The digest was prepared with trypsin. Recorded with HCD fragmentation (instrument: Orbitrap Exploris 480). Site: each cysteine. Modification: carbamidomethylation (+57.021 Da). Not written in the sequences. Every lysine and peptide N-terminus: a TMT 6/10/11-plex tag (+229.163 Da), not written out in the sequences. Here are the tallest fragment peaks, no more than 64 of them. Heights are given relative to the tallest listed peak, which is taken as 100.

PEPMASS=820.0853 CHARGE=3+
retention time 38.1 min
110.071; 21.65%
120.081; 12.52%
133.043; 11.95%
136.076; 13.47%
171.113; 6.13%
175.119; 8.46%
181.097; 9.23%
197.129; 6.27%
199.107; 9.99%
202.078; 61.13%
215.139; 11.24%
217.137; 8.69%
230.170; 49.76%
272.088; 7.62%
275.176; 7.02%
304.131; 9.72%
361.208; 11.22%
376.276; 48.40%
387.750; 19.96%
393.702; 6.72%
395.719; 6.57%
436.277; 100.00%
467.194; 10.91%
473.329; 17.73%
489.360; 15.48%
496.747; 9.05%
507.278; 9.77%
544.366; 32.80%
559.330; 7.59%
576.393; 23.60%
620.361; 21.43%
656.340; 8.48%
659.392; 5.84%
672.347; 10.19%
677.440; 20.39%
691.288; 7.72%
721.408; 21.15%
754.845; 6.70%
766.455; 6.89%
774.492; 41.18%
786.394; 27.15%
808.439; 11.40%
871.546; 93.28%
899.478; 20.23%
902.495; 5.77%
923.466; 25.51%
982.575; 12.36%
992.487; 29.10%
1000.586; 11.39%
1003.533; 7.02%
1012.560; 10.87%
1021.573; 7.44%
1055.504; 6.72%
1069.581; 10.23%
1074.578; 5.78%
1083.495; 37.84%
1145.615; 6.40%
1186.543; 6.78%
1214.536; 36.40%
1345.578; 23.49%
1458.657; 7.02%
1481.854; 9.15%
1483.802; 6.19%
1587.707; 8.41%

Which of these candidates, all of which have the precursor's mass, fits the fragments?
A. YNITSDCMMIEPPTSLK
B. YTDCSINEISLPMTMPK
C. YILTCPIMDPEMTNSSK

Chosen: A (YNITSDCMMIEPPTSLK).

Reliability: firm
Assignments:
- 133.043: immonium C(cam)
- 136.076: immonium Y
- 171.113: internal PT-CO
- 181.097: internal PT-H2O
- 197.129: internal IT-H2O
- 199.107: internal PT
- 215.139: internal IT
- 230.170: whole tag
- 376.276: y1
- 387.750: y5++
- 436.277: y6++
- 489.360: y2
- 507.278: b2
- 576.393: y3
- 620.361: b3
- 677.440: y4
- 721.408: b4
- 774.492: y5
- 808.439: b5
- 871.546: y6
- 923.466: b6
- 982.575: y7-H2O
- 1000.586: y7
- 1055.504: a7
- 1083.495: b7
- 1186.543: a8
- 1214.536: b8
- 1345.578: b9
- 1458.657: b10
- 1587.707: b11